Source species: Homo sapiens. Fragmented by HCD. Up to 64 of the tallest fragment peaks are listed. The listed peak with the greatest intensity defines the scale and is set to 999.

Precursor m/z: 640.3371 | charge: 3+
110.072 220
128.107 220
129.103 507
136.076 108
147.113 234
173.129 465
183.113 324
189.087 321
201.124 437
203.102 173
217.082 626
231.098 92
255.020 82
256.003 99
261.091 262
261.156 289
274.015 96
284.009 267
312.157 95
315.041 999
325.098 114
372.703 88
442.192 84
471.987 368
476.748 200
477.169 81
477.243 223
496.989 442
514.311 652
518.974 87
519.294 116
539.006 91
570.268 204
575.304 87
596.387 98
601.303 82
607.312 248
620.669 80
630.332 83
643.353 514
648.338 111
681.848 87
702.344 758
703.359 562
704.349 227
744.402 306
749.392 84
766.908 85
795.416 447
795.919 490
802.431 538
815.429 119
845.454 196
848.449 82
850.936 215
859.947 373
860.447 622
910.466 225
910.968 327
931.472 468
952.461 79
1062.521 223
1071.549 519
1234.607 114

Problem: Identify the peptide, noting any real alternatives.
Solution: VTEGGIKYPETTEGGRPK
Match confidence: 0.99

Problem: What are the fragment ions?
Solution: {"129.10": "y1-H2O", "136.08": "imm Y", "147.11": "y1", "173.13": "a2", "183.11": "b2-H2O", "201.12": "b2", "312.16": "b3-H2O", "372.70": "y7++", "514.31": "y5", "607.31": "y17+++", "643.35": "y6", "681.85": "y12++", "703.36": "b13++", "744.40": "y7", "766.91": "y14++", "795.42": "y15++", "795.92": "y15++ isotope", "845.45": "y8", "848.45": "b8", "850.94": "y16-H2O++", "859.95": "y16++", "860.45": "y16++ isotope", "910.47": "y17++", "910.97": "y17++ isotope", "1071.55": "y10", "1234.61": "y11"}